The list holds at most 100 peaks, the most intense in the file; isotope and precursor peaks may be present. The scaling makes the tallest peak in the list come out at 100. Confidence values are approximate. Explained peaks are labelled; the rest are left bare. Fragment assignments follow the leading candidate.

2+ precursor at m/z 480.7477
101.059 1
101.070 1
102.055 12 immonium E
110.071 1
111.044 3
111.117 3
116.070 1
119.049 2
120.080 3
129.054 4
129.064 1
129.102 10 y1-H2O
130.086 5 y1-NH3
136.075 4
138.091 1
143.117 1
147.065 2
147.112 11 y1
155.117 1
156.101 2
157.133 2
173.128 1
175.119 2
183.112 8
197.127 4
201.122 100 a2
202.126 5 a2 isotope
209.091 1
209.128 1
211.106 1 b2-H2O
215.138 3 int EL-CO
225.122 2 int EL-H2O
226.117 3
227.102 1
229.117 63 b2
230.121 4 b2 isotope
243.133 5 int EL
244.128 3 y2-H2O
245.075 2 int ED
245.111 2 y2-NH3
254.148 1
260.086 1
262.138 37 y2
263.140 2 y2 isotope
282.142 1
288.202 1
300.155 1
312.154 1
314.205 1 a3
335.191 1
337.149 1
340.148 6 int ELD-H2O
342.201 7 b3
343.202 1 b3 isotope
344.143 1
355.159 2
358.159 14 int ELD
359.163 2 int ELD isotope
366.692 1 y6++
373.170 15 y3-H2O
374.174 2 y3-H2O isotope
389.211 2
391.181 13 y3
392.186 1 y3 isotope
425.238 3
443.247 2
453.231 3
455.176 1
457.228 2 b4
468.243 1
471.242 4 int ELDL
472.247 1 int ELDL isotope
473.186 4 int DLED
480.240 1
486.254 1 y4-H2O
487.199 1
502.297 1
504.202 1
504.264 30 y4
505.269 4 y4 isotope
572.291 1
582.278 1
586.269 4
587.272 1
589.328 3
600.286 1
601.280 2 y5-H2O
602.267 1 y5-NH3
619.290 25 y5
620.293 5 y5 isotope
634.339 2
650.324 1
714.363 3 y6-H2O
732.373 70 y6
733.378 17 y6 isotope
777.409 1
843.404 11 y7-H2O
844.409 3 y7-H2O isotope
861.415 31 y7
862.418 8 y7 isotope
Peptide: VELDLEDK
Match confidence: secure, 99%
Other possibilities: none in contention
Modifications: none | Share of listed intensity explained: 86% | Bond coverage: 7 of 7 | Precursor neutral mass: 959.481 Da

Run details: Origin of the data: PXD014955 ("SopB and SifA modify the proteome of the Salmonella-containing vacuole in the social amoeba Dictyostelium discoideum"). The study's record names Dictyostelium discoideum and Salmonella enterica subsp. enterica serovar Typhimurium str. 14028S. Recorded for this sample: fraction: gel slice 2. enzyme=trypsin. Acquired on Q Exactive with HCD.